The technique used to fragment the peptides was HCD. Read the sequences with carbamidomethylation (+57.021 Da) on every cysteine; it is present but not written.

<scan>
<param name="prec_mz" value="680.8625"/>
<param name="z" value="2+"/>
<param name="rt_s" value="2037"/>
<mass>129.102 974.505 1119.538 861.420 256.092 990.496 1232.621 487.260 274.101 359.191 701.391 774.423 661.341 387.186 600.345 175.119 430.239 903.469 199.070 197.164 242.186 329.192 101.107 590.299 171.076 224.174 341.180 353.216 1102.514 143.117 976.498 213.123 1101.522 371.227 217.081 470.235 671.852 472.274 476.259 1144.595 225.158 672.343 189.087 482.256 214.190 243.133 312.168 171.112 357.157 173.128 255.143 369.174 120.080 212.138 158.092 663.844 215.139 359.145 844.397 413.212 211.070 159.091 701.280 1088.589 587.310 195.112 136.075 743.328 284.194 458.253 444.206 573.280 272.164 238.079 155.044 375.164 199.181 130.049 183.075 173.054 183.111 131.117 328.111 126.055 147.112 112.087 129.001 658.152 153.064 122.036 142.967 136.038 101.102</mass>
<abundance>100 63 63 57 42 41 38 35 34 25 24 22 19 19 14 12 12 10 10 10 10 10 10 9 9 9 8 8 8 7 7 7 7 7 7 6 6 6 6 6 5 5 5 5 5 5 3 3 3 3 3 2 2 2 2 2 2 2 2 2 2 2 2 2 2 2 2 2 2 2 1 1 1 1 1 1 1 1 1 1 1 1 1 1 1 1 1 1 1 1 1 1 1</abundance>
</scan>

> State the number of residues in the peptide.
It has 12 residues.

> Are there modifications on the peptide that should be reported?
No modifications to list.

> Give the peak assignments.
175.119: y(1) | 329.192: y(3) | 476.259: y(4) | 590.299: y(5) | 661.341: y(6) | 774.423: y(7) | 903.469: y(8) | 990.496: y(9) | 1119.538: y(10) | 1232.621: y(11) | 242.186: b(2) | 371.227: b(3) | 458.253: b(4) | 158.092: y(1)-NH3 | 255.143: y(2)-NH3 | 312.168: y(3)-NH3 | 573.280: y(5)-NH3 | 1101.522: y(10)-H2O | 1102.514: y(10)-NH3 | 224.174: b(2)-H2O | 225.158: b(2)-NH3 | 353.216: b(3)-H2O | 101.107: a(1) | 214.190: a(2) | 671.852: parent-H2O++ | 672.343: parent-NH3++ | 112.087: R-NH3 immonium | 120.080: F immonium

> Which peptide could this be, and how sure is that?
* KLESELANFGPR (prob. 99%)

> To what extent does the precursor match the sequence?
Against the calculated m/z of 680.8646, the error is -3.1 ppm.

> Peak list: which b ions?
b2, b3 and b4.